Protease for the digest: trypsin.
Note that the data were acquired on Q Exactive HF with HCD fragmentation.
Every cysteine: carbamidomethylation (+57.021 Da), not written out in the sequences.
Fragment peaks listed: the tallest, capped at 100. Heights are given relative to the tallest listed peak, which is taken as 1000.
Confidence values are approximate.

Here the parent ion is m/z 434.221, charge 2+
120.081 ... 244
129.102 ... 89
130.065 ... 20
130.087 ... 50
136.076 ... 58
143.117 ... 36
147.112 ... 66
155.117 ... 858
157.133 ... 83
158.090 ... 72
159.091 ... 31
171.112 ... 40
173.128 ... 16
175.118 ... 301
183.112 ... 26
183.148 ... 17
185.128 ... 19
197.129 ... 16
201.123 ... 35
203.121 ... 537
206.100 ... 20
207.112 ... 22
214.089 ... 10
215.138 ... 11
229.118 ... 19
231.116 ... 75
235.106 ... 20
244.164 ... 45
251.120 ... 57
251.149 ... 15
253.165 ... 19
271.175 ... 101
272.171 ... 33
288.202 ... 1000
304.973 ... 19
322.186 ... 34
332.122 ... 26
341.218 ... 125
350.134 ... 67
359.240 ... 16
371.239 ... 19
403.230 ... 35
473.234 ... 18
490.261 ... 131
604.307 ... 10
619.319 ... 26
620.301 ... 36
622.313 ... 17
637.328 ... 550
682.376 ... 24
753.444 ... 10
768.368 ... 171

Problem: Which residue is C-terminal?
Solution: R = arginine.

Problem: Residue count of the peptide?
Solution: 7 residues long.

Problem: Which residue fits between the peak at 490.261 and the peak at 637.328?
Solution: It works out to 147.067, which fits phenylalanine (F) (residue mass 147.068).

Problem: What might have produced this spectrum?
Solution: VMFSDLR, near certain

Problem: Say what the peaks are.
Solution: y1 175.12, y2 288.20, y3 403.23, y4 490.26, y5 637.33, y6 768.37, b2 231.12, y1-NH3 158.09, y2-NH3 271.18, y4-NH3 473.23, y5-H2O 619.32, y5-NH3 620.30, a2 203.12, internal DL-CO 201.12, internal FS-CO 207.11, internal DL 229.12, internal FS 235.11, internal FSD-H2O 332.12, internal FSD 350.13, imm(F) 120.08

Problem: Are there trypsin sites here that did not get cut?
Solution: Zero.

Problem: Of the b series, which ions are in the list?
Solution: b2.

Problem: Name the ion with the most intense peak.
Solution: Identity of m/z 288.202: y2 - the last 2 residues (LR), charge 1+.

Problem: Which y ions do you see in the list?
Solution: y1, y2, y3, y4, y5 and y6.